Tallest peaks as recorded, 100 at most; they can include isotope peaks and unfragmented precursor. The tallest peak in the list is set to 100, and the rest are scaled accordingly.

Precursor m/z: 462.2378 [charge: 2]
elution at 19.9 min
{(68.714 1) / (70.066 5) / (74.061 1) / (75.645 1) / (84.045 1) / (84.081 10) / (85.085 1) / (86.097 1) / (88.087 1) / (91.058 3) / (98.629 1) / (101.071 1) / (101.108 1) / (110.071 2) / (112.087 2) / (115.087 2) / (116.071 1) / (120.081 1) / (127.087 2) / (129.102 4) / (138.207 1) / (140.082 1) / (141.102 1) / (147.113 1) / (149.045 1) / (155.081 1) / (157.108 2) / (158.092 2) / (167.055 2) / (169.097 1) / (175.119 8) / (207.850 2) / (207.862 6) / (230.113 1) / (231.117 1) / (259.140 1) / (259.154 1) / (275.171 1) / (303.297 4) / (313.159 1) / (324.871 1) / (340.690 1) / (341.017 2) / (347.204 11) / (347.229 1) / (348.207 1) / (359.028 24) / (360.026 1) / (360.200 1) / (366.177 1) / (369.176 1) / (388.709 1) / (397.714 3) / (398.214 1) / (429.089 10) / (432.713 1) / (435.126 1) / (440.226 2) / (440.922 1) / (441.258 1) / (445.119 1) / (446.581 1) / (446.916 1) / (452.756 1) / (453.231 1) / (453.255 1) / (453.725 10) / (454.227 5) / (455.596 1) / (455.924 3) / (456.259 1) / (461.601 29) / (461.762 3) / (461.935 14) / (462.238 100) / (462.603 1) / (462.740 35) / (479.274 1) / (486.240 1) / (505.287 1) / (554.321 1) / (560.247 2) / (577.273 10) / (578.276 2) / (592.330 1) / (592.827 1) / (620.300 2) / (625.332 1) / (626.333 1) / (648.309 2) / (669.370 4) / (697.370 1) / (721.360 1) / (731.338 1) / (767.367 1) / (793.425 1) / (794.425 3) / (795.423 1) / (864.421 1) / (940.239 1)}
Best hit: RFSADATR, very likely, 95%
PTMs: none; Molecular formula: C38H62N14O13; Calculated mass: 922.4621 Da; Error: -1.1 ppm; Explained intensity: 53%; Backbone bonds with an ion: 5 of 7; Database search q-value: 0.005
Peak identities: 74.061 immonium T, 112.087 immonium R-NH3, 120.081 immonium F, 157.108 y1-H2O, 158.092 y1-NH3, 175.119 y1, 259.140 y2-NH3, 347.204 y3, 348.207 y3 iso1, 366.177 b7-H2O++, 453.231 precursor-H2O++, 453.725 precursor-NH3++, 454.227 precursor-NH3++ iso1, 462.238 precursor++, 462.740 precursor++ iso1, 560.247 b5-NH3, 577.273 b5, 578.276 b5 iso1, 620.300 y6, 648.309 b6, 767.367 y7

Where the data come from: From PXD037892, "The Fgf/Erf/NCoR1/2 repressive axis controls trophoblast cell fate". Organism of origin: Mus musculus. Sample details: strain: TSGFP trophoblast stem cell line; material: trophoblast stem cells; genotype: Tbl1x-3xFlag overexpression; treatment: PD0325901; dose: 3 µM; extract: anti-FLAG co-immunoprecipitation of nuclear extract, on-bead digest; method: Q Exactive HF. The protease here was trypsin. For these spectra the fragmentation method was HCD.